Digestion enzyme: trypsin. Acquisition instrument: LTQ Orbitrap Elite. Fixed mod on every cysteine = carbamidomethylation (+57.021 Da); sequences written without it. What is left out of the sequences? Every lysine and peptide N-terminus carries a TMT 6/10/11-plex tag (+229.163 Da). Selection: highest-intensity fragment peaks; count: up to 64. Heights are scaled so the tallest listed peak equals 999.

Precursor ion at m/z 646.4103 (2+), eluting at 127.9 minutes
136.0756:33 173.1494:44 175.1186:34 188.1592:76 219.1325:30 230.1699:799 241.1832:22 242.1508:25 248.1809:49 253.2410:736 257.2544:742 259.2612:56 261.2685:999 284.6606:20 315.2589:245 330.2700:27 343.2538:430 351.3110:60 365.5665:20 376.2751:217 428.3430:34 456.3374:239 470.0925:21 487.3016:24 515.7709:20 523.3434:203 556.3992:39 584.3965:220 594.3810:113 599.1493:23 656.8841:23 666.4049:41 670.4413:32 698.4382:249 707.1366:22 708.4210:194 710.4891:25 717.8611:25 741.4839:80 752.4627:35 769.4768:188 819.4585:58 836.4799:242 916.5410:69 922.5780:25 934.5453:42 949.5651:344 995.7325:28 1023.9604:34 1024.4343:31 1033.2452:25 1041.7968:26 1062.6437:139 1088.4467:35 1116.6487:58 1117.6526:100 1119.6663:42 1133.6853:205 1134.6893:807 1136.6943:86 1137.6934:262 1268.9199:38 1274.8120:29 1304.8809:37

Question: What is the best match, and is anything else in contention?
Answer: LLQNAFK, probability 0.99

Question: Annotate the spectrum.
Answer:
- 230.1699: intact tag
- 315.2589: a1
- 343.2538: b1
- 376.2751: y1
- 428.3430: a2
- 456.3374: b2
- 523.3434: y2
- 556.3992: a3
- 584.3965: b3
- 594.3810: y3
- 670.4413: a4
- 698.4382: b4
- 708.4210: y4
- 741.4839: a5
- 769.4768: b5
- 819.4585: y5-NH3
- 836.4799: y5
- 916.5410: b6
- 949.5651: y6